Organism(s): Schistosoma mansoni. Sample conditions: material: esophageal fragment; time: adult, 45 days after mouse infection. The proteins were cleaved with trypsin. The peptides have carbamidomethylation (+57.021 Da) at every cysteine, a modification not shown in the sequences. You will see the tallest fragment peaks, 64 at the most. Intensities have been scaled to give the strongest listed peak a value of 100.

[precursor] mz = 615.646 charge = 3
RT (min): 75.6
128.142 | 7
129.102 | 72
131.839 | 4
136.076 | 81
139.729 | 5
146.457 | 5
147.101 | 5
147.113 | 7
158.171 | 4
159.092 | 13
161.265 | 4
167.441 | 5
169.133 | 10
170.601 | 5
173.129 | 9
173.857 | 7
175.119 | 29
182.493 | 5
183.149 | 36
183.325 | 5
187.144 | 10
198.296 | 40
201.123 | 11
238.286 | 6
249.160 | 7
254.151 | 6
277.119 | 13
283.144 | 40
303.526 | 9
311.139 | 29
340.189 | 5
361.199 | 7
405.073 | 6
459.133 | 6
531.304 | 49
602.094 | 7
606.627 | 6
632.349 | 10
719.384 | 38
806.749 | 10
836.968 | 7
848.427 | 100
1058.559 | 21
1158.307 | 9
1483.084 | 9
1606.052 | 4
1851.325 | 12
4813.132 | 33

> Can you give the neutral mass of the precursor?
1843.916 Da [(m/z − 1.00728) × 3].

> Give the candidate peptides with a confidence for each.
FYFEVTPIESTGLWR
Confidence: firm

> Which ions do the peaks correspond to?
* 136.076 = imm(Y)
* 159.092 = imm(W)
* 173.129 = int VT-CO
* 175.119 = y1
* 201.123 = int VT
* 277.119 = int FE
* 283.144 = a2
* 311.139 = b2
* 340.189 = int PIE
* 361.199 = y2
* 531.304 = y4
* 632.349 = y5
* 719.384 = y6
* 848.427 = y7
* 1058.559 = y9

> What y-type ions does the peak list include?
y1, y2, y4, y5, y6, y7 and y9.

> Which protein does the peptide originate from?
Putative 4.1 G protein (A0A3Q0KRX1), residues 806 to 820 (other genes whose proteins hold it: 1).

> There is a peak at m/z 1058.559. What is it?
Peak at m/z 1058.559, assigned y9: the last 9 residues (PIESTGLWR), charge 1+.

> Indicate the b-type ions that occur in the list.
b2.